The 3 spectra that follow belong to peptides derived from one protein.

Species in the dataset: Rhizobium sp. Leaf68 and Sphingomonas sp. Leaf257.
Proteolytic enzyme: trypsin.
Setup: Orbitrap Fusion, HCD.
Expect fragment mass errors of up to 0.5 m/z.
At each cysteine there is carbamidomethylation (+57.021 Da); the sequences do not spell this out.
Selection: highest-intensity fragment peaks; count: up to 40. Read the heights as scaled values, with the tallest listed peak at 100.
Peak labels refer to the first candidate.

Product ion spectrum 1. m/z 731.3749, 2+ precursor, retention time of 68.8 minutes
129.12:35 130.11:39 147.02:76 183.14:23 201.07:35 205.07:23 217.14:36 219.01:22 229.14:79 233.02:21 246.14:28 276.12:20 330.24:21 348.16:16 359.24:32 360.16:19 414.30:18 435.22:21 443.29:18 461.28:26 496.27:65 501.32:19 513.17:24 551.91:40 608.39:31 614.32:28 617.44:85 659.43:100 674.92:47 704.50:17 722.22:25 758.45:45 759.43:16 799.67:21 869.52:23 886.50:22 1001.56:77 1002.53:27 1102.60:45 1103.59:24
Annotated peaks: y1 +K 147.02, y2 +V 246.14, y3 +L 359.24, y4 +H 496.27, y5 +Y 659.43, y6 +V 758.45, y7 +Q 886.50, y8 +D 1001.56, y8(2+) 501.32, y9 +T 1102.60, y9(2+) 551.91, y10(2+) +M 617.44, y11(2+) +D 674.92, b2 +LD 229.14, b3 +M 360.16, b4 +T 461.28, y1-18 129.12, y1-17 130.11, y7-17 869.52, b4-18 443.29, a2 201.07, parent-18(2+) 722.22, y6 iso1 759.43, y8 iso1 1002.53
Candidates:
- LDMTDQVYHLVK [99%]

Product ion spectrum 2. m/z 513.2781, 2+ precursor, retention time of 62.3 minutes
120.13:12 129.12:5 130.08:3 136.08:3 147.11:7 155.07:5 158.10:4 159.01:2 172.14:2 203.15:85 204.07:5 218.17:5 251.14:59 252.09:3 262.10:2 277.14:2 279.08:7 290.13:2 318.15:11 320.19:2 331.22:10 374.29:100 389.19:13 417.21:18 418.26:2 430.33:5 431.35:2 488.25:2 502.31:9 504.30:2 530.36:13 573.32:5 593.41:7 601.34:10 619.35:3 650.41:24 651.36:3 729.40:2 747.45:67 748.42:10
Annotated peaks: y1 +K 147.11, y2 +A 218.17, y3 +L 331.22, y4 +V 430.33, y5 +Y 593.41, y6 +G 650.41, y7 +P 747.45, y7(2+) 374.29, b2 +FM 279.08, y1-18 129.12, b2-17 262.10, a2 251.14, parent-18(2+) 504.30, immonium Y 136.08, y4 iso1 431.35, y6 iso1 651.36, y7 iso1 748.42
Candidates:
- FMPGYVLAK [99%]

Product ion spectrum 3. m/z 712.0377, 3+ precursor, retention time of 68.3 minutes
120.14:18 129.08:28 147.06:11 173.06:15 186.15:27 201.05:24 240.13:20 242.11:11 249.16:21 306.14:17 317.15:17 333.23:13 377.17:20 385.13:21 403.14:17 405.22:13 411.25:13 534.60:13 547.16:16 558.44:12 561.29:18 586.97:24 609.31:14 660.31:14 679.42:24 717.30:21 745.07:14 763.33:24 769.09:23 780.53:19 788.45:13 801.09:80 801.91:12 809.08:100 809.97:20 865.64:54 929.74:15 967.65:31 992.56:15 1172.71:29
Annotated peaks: y5 547.16, y7 +SE 763.33, y11 1172.71, y11(2+) 586.97, y13(2+) +GK 679.42, y14(2+) +M 745.07, y15(2+) +A 780.53, y16(2+) +G 809.08, y17(2+) +L 865.64, y19(2+) +GF 967.65, b2 +VT 201.05, b4 +GF 405.22, b3-18 240.13, a2 173.06, a4 377.17, immonium F 120.14
Candidates:
- VTGFLGAMGKPQAISEAEATR [99%]

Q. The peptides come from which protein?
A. Transcription termination/antitermination protein NusG (nusG, A0ABU5LRY9, Sphingomonas sanguinis).

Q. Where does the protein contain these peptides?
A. FMPGYVLAK (59-67), LDMTDQVYHLVK (68-79), VTGFLGAMGKPQAISEAEATR (84-104).

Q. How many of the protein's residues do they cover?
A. 42 of 178 residues; coverage 24%.